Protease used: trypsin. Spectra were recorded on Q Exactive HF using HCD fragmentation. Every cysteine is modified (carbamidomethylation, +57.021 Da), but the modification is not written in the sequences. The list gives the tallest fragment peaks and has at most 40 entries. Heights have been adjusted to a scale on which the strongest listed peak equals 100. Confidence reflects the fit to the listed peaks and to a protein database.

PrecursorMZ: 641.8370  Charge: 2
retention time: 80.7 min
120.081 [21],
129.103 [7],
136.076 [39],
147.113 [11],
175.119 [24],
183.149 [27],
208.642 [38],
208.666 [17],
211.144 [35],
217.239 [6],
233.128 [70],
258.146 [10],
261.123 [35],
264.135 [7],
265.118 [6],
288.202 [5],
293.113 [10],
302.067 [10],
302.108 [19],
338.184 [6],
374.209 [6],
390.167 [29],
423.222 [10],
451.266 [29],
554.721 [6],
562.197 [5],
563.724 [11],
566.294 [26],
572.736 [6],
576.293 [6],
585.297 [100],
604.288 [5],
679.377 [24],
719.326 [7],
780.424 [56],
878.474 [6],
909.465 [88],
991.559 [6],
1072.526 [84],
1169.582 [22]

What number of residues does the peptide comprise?
It has 10 residues.

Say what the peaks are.
* 585.30 = y_9²⁺
* 909.47 = y_7
* 1072.53 = y_8
* 233.13 = int PY-CO
* 780.42 = y_6
* 136.08 = immonium Y
* 211.14 = b_2
* 261.12 = int PY
* 451.27 = y_3
* 390.17 = int PYE
* 183.15 = a_2
* 566.29 = y_4
* 679.38 = y_5
* 175.12 = y_1
* 1169.58 = y_9
* 293.11 = int YE
* 719.33 = int PYETID
* 338.18 = y_2
* 265.12 = int YE-CO
* 576.29 = y_9-H2O²⁺
* 374.21 = b_3

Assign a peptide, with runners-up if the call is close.
- IPYETIDLYR (99%)

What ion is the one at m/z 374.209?
mz=374.209; ion=b_3; description=the first 3 residues (IPY), charge 1+

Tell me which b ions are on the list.
b2 and b3.

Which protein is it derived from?
NAD(P)H dehydrogenase (BSQ49_11530, A0A3Q8CZD0, Liquorilactobacillus hordei), residues 33 to 42.

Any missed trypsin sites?
It has none.